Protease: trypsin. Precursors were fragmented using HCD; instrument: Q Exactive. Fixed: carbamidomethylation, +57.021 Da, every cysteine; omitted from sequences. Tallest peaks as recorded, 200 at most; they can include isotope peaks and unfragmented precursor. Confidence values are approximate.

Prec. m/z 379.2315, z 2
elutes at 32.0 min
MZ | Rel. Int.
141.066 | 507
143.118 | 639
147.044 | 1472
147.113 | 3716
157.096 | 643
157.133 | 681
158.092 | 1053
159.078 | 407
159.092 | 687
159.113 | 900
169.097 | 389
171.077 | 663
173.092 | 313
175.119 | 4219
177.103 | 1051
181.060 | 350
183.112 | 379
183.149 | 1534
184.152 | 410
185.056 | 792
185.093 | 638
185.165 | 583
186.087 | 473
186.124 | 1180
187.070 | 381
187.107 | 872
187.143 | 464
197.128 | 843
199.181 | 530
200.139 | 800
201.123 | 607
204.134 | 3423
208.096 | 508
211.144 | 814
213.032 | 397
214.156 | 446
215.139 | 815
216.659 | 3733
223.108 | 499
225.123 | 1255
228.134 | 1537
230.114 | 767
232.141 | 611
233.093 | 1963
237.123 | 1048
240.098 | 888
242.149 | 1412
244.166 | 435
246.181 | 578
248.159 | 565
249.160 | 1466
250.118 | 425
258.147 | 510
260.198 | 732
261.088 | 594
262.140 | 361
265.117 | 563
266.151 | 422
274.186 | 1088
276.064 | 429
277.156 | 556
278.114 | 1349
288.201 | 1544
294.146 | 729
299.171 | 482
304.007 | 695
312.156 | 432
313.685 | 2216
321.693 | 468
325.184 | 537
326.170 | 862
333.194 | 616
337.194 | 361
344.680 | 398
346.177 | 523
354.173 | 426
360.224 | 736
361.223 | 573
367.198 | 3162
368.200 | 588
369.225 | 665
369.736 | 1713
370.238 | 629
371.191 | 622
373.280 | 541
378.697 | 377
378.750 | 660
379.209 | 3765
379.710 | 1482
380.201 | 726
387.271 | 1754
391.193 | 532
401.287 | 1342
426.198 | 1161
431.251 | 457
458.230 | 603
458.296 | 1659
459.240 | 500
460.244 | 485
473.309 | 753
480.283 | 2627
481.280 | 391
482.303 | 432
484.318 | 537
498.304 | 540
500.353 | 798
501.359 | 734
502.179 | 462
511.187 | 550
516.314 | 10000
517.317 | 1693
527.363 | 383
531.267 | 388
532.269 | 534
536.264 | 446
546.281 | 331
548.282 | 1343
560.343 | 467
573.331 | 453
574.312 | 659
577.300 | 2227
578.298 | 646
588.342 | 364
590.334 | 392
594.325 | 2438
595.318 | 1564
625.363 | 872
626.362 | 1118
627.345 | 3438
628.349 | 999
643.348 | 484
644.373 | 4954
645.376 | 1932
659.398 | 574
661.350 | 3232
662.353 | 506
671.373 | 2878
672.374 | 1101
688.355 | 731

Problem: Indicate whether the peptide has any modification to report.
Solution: No.

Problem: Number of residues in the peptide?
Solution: The peptide is 7 residues long.

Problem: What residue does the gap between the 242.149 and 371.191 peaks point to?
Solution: Observed 129.042, residue mass 129.043, matched to glutamate (E).

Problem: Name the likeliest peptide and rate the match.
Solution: LAGEVLR
Confidence: 99%
Other possibilities: none found

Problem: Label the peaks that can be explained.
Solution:
175.119  y1
288.201  y2
387.271  y3
516.314  y4
573.331  y5
644.373  y6
242.149  b3
371.191  b4
158.092  y1-17
498.304  y4-18
626.362  y6-18
627.345  y6-17
313.685  y6-18^2+
157.133  a2
214.156  a3
517.317  y4 isotope
628.349  y6-17 isotope
645.376  y6 isotope

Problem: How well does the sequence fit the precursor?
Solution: Theoretical m/z = 379.2320, thus error = -1.2 ppm.

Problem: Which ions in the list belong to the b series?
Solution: b3 and b4.

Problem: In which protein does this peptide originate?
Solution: Nitric oxide synthase, inducible (NOS2, Q27995), residues 1064 to 1070.